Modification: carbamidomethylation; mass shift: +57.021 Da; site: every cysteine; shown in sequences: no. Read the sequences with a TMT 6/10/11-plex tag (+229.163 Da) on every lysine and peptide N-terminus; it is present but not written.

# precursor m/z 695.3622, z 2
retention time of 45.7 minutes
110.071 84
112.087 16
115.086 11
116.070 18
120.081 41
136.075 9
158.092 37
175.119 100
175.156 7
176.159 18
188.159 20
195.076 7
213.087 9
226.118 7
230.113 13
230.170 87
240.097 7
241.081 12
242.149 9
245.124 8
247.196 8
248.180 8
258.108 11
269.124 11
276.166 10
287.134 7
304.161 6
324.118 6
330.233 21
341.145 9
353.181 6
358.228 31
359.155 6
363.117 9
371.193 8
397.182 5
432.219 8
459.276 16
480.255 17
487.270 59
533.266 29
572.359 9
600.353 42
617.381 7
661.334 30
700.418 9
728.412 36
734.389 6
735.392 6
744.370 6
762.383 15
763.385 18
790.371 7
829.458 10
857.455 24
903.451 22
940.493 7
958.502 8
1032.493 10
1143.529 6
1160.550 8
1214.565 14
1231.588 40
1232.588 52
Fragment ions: 175.119 [y1]; 304.161 [y2]; 432.219 [y3]; 533.266 [y4]; 790.371 [y6]; 903.451 [y7]; 1032.493 [y8]; 358.228 [b1]; 487.270 [b2]; 600.353 [b3]; 728.412 [b4]; 857.455 [b5]; 958.502 [b6]; 158.092 [y1-NH3]; 287.134 [y2-NH3]; 940.493 [b6-H2O]; 330.233 [a1]; 459.276 [a2]; 572.359 [a3]; 700.418 [a4]; 829.458 [a5]; 341.145 [internal QET-H2O]; 353.181 [internal ELQ-H2O]; 359.155 [internal QET]; 371.193 [internal ELQ]; 112.087 [imm R-NH3]; 230.170 [tag ion]
Best match: QELQETQER
Confidence in the match: confident, 99%
Also possible: nothing close
Modifications: only the fixed ones | Chemical formula: C54[13C]4H97N16[15N]O22 | Calculated mass: 1388.7099 Da | Precursor error: -0.0 ppm | Share of listed intensity explained: 52%

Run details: Origin (species): Homo sapiens. Sample conditions: strain: KKU-100; material: biliary tract cancer cells; extract: whole proteome. Proteins were subjected to digestion with trypsin. Spectrometer: Q Exactive.